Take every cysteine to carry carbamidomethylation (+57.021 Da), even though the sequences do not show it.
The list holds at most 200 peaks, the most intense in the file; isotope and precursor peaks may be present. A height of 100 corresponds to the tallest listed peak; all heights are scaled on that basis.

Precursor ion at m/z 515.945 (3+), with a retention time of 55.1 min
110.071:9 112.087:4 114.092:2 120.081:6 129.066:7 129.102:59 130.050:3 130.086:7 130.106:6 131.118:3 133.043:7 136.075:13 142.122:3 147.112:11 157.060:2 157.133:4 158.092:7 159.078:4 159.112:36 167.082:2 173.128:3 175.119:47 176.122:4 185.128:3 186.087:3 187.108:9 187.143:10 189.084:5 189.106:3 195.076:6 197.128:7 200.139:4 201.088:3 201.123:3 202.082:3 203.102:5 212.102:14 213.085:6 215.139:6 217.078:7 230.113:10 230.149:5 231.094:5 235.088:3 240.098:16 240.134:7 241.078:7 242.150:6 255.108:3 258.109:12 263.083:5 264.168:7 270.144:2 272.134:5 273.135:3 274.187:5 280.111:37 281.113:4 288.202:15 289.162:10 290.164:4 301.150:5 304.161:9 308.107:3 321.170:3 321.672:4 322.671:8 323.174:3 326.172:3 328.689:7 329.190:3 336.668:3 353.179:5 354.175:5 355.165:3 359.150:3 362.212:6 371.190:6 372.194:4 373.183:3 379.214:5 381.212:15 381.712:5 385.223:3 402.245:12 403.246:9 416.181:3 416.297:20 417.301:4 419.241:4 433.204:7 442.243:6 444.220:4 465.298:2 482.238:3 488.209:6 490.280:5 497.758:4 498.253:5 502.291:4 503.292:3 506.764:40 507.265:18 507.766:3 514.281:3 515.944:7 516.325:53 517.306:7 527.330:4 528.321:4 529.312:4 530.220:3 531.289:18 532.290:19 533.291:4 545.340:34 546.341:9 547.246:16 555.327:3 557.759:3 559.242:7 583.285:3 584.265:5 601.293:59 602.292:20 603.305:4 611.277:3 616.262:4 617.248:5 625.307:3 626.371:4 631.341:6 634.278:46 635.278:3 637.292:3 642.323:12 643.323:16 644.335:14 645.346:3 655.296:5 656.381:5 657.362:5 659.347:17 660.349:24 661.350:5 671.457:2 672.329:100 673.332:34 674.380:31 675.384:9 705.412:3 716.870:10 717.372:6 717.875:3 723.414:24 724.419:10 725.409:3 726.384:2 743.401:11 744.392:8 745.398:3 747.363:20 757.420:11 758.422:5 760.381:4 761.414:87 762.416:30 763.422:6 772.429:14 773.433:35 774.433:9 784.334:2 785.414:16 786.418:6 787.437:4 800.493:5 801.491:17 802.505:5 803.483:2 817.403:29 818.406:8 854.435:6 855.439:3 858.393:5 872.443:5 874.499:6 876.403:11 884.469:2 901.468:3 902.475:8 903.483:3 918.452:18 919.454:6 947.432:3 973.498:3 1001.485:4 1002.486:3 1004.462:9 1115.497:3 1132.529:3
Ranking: {"IDRTDAISEEKLR": 0.99}
Modifications: none; Explained intensity: 37%; Cleavages seen: 9 of 12; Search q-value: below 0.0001; Protein match: Small COPII coat GTPase SAR1A (Sar1a, P36536); Species: Mus musculus; Precursor neutral mass: 1544.813 Da; Stretches of unproven order: D2-D5
Fragment matches:
| m/z | ion |
|---|---|
| 112.087 | immonium R-NH3 |
| 158.092 | y(1)-NH3 |
| 175.119 | y(1) |
| 176.122 | y(1) iso1 |
| 200.139 | y(3)-NH3 2+ |
| 201.123 | a(2) |
| 264.168 | y(4)-H2O 2+ |
| 288.202 | y(2) |
| 301.150 | b(5) 2+ |
| 328.689 | y(5)-H2O 2+ |
| 329.190 | y(5)-H2O 2+ iso1 |
| 336.668 | b(6) 2+ |
| 373.183 | int(DRT) |
| 381.212 | y(6) 2+ |
| 381.712 | y(6) 2+ iso1 |
| 416.297 | y(3) |
| 417.301 | y(3) iso1 |
| 444.220 | int(RTDA) |
| 488.209 | int(DRTD) |
| 515.944 | p 3+ |
| 527.330 | y(4)-H2O |
| 545.340 | y(4) |
| 546.341 | y(4) iso1 |
| 583.285 | b(5)-H2O |
| 584.265 | b(5)-NH3 |
| 601.293 | b(5) |
| 602.292 | b(5) iso1 |
| 644.335 | a(6) |
| 672.329 | b(6) |
| 673.332 | b(6) iso1 |
| 674.380 | y(5) |
| 675.384 | y(5) iso1 |
| 716.870 | y(12) 2+ |
| 717.372 | y(12) 2+ iso1 |
| 717.875 | y(12) 2+ iso2 |
| 743.401 | y(6)-H2O |
| 744.392 | y(6)-NH3 |
| 745.398 | y(6)-NH3 iso1 |
| 757.420 | a(7) |
| 758.422 | a(7) iso1 |
| 761.414 | y(6) |
| 762.416 | y(6) iso1 |
| 763.422 | y(6) iso2 |
| 785.414 | b(7) |
| 786.418 | b(7) iso1 |
| 854.435 | b(8)-H2O |
| 855.439 | b(8)-H2O iso1 |
| 872.443 | b(8) |
| 874.499 | y(7) |
| 973.498 | a(9) |
| 1001.485 | b(9) |
| 1002.486 | b(9) iso1 |
Further peaks fit a co-eluting peptide: SVTEQGAELSNEER (3+), giving b(2) 187.108, y(2) 304.161, y(3) 433.204, y(4) 547.246, y(5) 634.278, y(6) 747.363, y(7) 876.403, y(9) 1004.462

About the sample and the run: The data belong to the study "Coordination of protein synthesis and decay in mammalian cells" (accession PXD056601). The sample was obtained from Mus musculus. Protease: trypsin. MS/MS on Orbitrap Exploris 480, fragmentation by HCD.